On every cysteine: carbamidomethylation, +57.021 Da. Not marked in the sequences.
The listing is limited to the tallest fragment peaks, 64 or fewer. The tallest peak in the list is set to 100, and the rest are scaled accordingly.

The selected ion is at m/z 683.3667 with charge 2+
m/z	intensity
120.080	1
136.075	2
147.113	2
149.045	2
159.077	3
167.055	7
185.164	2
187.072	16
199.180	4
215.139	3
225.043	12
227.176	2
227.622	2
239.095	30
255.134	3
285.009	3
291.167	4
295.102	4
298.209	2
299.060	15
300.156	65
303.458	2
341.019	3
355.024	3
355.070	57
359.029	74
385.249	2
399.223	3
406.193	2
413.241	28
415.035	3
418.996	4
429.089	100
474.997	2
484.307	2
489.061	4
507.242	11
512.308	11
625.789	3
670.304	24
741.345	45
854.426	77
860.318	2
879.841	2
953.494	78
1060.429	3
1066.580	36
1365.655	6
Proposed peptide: DALLVIAYTDGSK (prob. 99%)
Molecular formula: C61H100N14O21
Calculated monoisotopic mass: 1364.7187 Da
Mass error: +0.1 ppm
Precursor neutral mass: 1364.719 Da
Order not fixed by the main ion series: D1-A2, G11-S12
Labelled peaks:
120.080	1	?
136.075	2	Imm-Y
147.113	2	y1
149.045	2	?
159.077	3	a2
167.055	7	?
185.164	2	?
187.072	16	b2
199.180	4	int LL-CO
215.139	3	?
225.043	12	?
227.176	2	int LL
227.622	2	?
239.095	30	?
255.134	3	?
285.009	3	?
291.167	4	y3
295.102	4	?
298.209	2	?
299.060	15	?
300.156	65	b3
303.458	2	?
341.019	3	?
355.024	3	?
355.070	57	?
359.029	74	?
385.249	2	?
399.223	3	?
406.193	2	y4
413.241	28	b4
415.035	3	?
418.996	4	?
429.089	100	?
474.997	2	?
484.307	2	?
489.061	4	?
507.242	11	y5
512.308	11	b5
625.789	3	?
670.304	24	y6
741.345	45	y7
854.426	77	y8
860.318	2	?
879.841	2	?
953.494	78	y9
1060.429	3	?
1066.580	36	y10
1365.655	6	?

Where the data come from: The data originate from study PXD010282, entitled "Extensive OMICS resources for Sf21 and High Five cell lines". Species listed for the study: Spodoptera frugiperda and Trichoplusia ni. Conditions of this sample: strain: High Five; material: cells; extract: tryptic peptides, high pH reversed-phase prefractionated; method: MaxQuant Andromeda peak list, HCD FTMS. Proteins were proteolysed with trypsin. Fragments with a clear isotope pattern were recalculated as singly charged ions.